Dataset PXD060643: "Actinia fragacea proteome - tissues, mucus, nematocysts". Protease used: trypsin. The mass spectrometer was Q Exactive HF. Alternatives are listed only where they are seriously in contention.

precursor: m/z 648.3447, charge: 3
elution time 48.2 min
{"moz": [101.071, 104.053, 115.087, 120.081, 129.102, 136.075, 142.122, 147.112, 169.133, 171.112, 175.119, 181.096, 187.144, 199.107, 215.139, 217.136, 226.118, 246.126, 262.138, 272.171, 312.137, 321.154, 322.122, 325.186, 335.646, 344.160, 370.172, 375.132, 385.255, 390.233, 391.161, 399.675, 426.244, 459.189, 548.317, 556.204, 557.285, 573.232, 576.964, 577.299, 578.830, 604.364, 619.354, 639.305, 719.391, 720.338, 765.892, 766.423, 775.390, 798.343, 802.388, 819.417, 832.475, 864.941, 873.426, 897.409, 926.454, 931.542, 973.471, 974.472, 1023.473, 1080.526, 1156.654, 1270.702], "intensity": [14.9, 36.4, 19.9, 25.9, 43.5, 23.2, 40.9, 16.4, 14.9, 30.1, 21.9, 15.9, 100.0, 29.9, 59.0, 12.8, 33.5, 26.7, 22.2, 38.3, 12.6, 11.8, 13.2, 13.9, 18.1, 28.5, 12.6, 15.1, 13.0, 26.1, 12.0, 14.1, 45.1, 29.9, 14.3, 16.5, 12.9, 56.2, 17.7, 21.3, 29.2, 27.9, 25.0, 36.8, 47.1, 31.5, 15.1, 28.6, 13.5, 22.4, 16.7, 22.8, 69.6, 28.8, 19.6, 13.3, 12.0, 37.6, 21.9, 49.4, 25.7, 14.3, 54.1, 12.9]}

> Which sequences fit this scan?
ITPTMENPQVLDTIKDK (very high, 99%)

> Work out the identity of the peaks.
147.112 → y1
262.138 → y2
390.233 → y3
604.364 → y5
719.391 → y6
832.475 → y7
931.542 → y8
1156.654 → y10
578.830 → y10++
1270.702 → y11
765.892 → y13++
864.941 → y15++
576.964 → y15+++
215.139 → b2
129.102 → y1-H2O
187.144 → a2
325.186 → internal PQV
375.132 → internal MEN
459.189 → internal PTME
573.232 → internal PTMEN
101.071 → imm. Q
104.053 → imm. M
577.299 → y15+++ M+1